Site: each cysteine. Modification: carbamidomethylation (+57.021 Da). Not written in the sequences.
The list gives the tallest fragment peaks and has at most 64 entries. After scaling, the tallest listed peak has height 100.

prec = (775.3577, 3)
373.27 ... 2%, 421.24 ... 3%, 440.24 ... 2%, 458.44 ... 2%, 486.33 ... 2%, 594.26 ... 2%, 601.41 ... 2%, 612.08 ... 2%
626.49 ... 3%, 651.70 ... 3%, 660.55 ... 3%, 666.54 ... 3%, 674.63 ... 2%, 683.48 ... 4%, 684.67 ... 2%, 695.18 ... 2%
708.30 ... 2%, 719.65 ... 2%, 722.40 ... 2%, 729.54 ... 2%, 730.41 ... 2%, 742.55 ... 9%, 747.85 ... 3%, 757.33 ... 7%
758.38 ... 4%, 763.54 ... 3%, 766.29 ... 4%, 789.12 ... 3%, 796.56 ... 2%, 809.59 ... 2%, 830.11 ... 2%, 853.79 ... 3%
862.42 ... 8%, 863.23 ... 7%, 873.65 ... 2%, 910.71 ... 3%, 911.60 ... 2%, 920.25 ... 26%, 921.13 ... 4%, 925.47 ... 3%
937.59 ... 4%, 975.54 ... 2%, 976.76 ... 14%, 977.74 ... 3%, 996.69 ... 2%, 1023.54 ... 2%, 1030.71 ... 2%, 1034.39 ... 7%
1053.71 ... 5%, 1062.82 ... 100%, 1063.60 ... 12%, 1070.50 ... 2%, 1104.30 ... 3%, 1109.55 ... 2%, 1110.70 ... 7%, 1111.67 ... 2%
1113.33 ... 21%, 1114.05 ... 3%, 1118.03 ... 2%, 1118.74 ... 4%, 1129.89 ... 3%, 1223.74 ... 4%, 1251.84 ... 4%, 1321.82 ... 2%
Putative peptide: VTGDIDFSTHPMLEDYSFLH - 0.99
Modifications: none
Elemental formula: C105H150N24O34S
Intensity explained: 53%
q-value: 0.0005
Specificity: one end was not made by the enzyme
Order taken from the database: G3-D4, S8-H10, P11-D15, Y16-H20
Fragment ions:
373.27 ... 2% b4, 421.24 ... 3% unknown, 440.24 ... 2% unknown, 458.44 ... 2% unknown, 486.33 ... 2% unknown, 594.26 ... 2% unknown, 601.41 ... 2% b6, 612.08 ... 2% unknown
626.49 ... 3% y10^2, 651.70 ... 3% unknown, 660.55 ... 3% unknown, 666.54 ... 3% unknown, 674.63 ... 2% unknown, 683.48 ... 4% unknown, 684.67 ... 2% unknown, 695.18 ... 2% unknown
708.30 ... 2% unknown, 719.65 ... 2% unknown, 722.40 ... 2% unknown, 729.54 ... 2% unknown, 730.41 ... 2% unknown, 742.55 ... 9% y19^3, 747.85 ... 3% unknown, 757.33 ... 7% unknown
758.38 ... 4% unknown, 763.54 ... 3% unknown, 766.29 ... 4% unknown, 789.12 ... 3% y13^2, 796.56 ... 2% unknown, 809.59 ... 2% unknown, 830.11 ... 2% b15^2, 853.79 ... 3% unknown
862.42 ... 8% y14^2, 863.23 ... 7% unknown, 873.65 ... 2% unknown, 910.71 ... 3% unknown, 911.60 ... 2% unknown, 920.25 ... 26% y15^2, 921.13 ... 4% unknown, 925.47 ... 3% unknown
937.59 ... 4% unknown, 975.54 ... 2% unknown, 976.76 ... 14% y16^2, 977.74 ... 3% unknown, 996.69 ... 2% unknown, 1023.54 ... 2% unknown, 1030.71 ... 2% unknown, 1034.39 ... 7% unknown
1053.71 ... 5% unknown, 1062.82 ... 100% y18^2, 1063.60 ... 12% unknown, 1070.50 ... 2% unknown, 1104.30 ... 3% unknown, 1109.55 ... 2% unknown, 1110.70 ... 7% unknown, 1111.67 ... 2% unknown
1113.33 ... 21% y19^2, 1114.05 ... 3% unknown, 1118.03 ... 2% unknown, 1118.74 ... 4% unknown, 1129.89 ... 3% unknown, 1223.74 ... 4% unknown, 1251.84 ... 4% unknown, 1321.82 ... 2% unknown

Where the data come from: The sample was obtained from Bacillus subtilis subsp. subtilis str. 168. Sample details: strain: 168 trp+; material: cells; extract: trypsin digest; method: LTQ Orbitrap Elite, CID. Protease: trypsin. MS/MS fragmentation: CID. MS2 resolution: low (0.5 m/z tolerance).